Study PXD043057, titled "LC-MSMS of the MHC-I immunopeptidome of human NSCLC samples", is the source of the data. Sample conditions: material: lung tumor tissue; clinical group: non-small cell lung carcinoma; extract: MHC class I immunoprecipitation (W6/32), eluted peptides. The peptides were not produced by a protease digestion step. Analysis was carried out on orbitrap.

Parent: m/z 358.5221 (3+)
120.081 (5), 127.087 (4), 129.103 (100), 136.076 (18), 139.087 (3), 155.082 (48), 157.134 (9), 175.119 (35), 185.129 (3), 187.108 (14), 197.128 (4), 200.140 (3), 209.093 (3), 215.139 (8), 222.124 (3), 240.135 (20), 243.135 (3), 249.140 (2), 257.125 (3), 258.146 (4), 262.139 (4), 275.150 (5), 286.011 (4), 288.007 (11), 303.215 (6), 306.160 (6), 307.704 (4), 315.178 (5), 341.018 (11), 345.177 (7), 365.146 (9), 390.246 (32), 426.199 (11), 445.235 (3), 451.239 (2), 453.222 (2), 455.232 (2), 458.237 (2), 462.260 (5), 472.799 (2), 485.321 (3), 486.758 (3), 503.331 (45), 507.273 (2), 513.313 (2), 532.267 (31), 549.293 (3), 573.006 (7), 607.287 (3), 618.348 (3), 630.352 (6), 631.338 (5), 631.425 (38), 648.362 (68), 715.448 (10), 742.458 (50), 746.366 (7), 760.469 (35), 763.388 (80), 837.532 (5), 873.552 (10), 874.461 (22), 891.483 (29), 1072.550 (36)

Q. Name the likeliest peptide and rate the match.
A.
#1 [-17.0265]-QAKDVSRMR 99%

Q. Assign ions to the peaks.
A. 155.082 -> a2, 175.119 -> y1, 275.150 -> y4(2+), 306.160 -> y2, 426.199 -> b4, 445.235 -> y3-NH3, 458.237 -> internal-DVSR, 462.260 -> y3, 532.267 -> y4-NH3, 549.293 -> y4, 630.352 -> y5-H2O, 631.338 -> y5-NH3, 648.362 -> y5, 746.366 -> y6-NH3, 763.388 -> y6, 874.461 -> y7-NH3, 891.483 -> y7

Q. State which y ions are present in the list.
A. y1, y2, y3, y4, y5, y6 and y7.

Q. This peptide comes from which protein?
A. Clathrin light chain A (CLTA, P09496), residues 227 to 235.